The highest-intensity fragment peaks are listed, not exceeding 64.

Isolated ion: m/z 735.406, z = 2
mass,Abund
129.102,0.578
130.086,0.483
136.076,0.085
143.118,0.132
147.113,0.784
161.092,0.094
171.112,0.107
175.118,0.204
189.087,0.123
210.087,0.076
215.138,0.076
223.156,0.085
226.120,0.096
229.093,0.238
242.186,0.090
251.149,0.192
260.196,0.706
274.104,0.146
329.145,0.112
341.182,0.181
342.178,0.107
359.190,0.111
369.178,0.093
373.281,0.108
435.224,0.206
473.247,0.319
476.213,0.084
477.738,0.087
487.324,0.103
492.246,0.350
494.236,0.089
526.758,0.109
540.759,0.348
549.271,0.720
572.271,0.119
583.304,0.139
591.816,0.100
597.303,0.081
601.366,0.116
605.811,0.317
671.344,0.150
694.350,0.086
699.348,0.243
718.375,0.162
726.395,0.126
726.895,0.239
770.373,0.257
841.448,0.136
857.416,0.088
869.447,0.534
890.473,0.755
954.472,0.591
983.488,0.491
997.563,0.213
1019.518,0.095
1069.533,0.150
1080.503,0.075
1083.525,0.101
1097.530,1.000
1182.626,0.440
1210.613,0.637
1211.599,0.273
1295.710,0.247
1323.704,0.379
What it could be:
1) STQRPEAVNNLLK - 99%
Monoisotopic mass: 1468.7998 Da
Share of listed intensity explained: 72%
Bonds covered: 9 of 12
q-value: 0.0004
Termini: one end was not made by the enzyme
Assignments: 147.113 (y(1)+), 260.196 (y(2)+), 373.281 (y(3)+), 487.324 (y(4)+), 601.366 (y(5)+), 997.563 (y(9)+), 189.087 (b(2)+), 473.247 (b(4)+), 699.348 (b(6)+), 770.373 (b(7)+), 869.447 (b(8)+), 435.224 (b(8)++), 983.488 (b(9)+), 492.246 (b(9)++), 1097.530 (b(10)+), 549.271 (b(10)++), 1210.613 (b(11)+), 605.811 (b(11)++), 1323.704 (b(12)+), 129.102 (y(1)-H2O+), 130.086 (y(1)-NH3+), 242.186 (y(2)-H2O+), 1080.503 (b(10)-NH3+), 540.759 (b(10)-NH3++), 597.303 (b(11)-NH3++), 161.092 (a(2)+), 671.344 (a(6)+), 841.448 (a(8)+), 1069.533 (a(10)+), 1182.626 (a(11)+), 1295.710 (a(12)+), 726.395 (prec-H2O++), 726.895 (prec-NH3++), 143.118 (int AV-CO), 171.112 (int AV), 229.093 (int NN), 342.178 (int NNL)

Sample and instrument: Proteins were digested with trypsin. Spectra were recorded on Q Exactive using HCD fragmentation.